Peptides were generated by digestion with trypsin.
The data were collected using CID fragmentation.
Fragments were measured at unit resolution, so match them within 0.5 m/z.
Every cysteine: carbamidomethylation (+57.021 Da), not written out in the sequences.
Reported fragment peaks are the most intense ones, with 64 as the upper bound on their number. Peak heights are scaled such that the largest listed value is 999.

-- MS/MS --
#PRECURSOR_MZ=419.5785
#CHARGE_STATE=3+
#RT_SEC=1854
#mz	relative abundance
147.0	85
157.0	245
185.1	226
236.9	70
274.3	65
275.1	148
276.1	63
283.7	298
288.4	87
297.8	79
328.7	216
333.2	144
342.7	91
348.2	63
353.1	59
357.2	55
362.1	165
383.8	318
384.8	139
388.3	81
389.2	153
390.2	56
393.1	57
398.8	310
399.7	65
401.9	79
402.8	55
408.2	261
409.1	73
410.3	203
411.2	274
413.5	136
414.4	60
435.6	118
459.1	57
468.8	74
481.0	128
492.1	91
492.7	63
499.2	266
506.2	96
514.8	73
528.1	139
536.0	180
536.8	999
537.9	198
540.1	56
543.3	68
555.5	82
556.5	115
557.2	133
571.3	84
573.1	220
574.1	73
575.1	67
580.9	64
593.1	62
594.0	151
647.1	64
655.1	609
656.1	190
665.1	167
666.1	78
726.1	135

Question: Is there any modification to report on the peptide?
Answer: No modification to report.

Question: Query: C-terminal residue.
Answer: The residue is lysine (K).

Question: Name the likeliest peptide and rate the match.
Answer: {"AIKEEINNVVK": "very strong"}

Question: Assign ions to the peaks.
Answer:
  147.0 y1
  157.0 b3^2+ or a2
  185.1 b2
  342.7 b6^2+
  408.2 y7^2+
  506.2 b9^2+
  536.8 y9^2+
  571.3 b5
  573.1 y5
  574.1 y5 isotope

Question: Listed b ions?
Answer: b2, b5, b6 and b9.